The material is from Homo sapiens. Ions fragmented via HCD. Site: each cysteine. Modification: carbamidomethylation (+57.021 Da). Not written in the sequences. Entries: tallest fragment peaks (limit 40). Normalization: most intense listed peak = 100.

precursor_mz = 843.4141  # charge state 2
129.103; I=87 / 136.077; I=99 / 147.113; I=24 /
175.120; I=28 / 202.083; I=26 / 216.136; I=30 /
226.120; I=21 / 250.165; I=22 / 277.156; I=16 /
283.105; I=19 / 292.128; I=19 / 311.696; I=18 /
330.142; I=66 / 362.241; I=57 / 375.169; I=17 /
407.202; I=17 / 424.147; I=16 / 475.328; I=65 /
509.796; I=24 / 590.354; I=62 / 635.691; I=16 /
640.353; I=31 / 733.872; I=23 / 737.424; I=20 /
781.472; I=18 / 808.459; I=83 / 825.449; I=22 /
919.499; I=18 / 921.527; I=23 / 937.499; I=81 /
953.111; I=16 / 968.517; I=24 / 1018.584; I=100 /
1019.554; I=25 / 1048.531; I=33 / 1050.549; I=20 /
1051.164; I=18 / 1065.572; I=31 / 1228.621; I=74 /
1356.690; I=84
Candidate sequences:
1) NSQGAYQEAFDISKK 0.99
Modified residues: none | Formula: C73H112N20O26 | Calculated mass: 1684.8057 Da | Mass error: +4.7 ppm | Share of listed intensity explained: 66% | Bonds covered: 11 of 14 | Observed mass: 1684.814 Da
Assigned peaks: 147.11 -> y1, 362.24 -> y3, 475.33 -> y4, 590.35 -> y5, 737.42 -> y6, 808.46 -> y7, 937.50 -> y8, 1065.57 -> y9, 1228.62 -> y10, 1356.69 -> y12, 202.08 -> b2, 330.14 -> b3, 129.10 -> y1-18, 919.50 -> y8-18, 1048.53 -> y9-17, 733.87 -> y13-18^2+, 216.14 -> int SK, 292.13 -> int YQ, 136.08 -> imm(Y)